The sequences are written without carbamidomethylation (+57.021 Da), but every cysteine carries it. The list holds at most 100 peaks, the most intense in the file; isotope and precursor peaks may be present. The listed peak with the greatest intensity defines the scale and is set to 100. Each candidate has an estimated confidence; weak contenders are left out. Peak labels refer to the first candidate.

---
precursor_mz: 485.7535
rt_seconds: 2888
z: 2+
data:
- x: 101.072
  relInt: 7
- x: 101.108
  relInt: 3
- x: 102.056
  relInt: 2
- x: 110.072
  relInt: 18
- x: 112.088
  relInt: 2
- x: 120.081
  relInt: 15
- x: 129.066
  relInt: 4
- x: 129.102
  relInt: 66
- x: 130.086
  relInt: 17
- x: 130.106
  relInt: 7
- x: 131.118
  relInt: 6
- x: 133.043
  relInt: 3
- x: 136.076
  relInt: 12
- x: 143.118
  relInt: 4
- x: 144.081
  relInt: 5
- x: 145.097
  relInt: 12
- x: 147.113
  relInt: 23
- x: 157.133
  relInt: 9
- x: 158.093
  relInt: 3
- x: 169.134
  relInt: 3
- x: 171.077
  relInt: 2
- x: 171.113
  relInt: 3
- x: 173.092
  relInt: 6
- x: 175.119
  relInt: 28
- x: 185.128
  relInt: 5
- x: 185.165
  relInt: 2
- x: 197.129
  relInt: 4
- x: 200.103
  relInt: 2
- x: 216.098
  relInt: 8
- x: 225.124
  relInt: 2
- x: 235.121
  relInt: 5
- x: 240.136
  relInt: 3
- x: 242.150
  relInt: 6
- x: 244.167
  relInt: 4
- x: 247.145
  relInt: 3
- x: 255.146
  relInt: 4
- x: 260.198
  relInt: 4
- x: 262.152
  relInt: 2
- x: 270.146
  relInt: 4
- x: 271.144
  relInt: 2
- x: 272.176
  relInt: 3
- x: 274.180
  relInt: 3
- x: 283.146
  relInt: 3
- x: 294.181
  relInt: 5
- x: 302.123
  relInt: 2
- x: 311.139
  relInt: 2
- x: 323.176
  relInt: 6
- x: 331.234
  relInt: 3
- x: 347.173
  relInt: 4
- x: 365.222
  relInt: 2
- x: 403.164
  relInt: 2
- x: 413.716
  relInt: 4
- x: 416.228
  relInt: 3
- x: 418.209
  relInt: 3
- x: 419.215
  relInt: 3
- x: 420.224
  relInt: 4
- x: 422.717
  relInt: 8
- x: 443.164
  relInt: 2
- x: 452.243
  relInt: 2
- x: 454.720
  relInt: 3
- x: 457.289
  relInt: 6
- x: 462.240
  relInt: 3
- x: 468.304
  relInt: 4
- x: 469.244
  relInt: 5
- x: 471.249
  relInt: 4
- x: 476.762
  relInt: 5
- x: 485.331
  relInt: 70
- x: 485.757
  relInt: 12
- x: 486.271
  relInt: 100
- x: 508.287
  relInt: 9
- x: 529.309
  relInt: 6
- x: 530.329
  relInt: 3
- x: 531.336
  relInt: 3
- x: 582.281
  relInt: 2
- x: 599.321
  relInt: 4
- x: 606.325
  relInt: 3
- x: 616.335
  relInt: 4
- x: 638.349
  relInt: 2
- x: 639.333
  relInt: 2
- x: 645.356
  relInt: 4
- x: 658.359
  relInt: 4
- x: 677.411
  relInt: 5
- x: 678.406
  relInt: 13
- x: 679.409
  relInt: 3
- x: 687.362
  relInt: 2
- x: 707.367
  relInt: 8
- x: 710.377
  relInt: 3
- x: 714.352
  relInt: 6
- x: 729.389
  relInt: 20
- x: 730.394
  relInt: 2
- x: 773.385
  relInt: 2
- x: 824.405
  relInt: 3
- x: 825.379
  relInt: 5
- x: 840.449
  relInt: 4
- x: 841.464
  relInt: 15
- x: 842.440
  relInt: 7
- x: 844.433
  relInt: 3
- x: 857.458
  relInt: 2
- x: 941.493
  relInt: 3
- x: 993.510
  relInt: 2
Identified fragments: 101.072 is imm(Q), 101.108 is a(1), 120.081 is imm(F), 129.102 is y(1)-H2O, 130.086 is y(1)-NH3, 130.106 is y(1)-H2O 13C, 147.113 is y(1), 240.136 is b(2)-NH3, 294.181 is y(2), 365.222 is y(3), 452.243 is y(4), 485.757 is p²⁺, 582.281 is y(5)-NH3, 599.321 is y(5), 714.352 is y(6), 824.405 is b(7), 825.379 is y(7)-NH3
Possible identities:
1. KQDFSAFK | 99%
Calculated mass: 969.4920 Da | Error: +0.5 ppm | Share of listed intensity explained: 24% | Cleavages seen: 6 of 7 | Protein match: Metal transporter CNNM2 (Cnnm2, Q3TWN3) | Species: Mus musculus | Precursor neutral mass: 969.492 Da | Stretches of unproven order: K1-Q2

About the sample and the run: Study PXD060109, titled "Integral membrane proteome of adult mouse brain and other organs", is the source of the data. Species: Mus musculus. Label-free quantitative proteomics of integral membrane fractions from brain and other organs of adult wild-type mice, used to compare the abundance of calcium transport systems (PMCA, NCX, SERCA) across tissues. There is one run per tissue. Sample conditions: genotype: wild type; material: kidney; extract: integral membrane fraction (carbonate-extracted); time: adult. Cleavage enzyme: trypsin.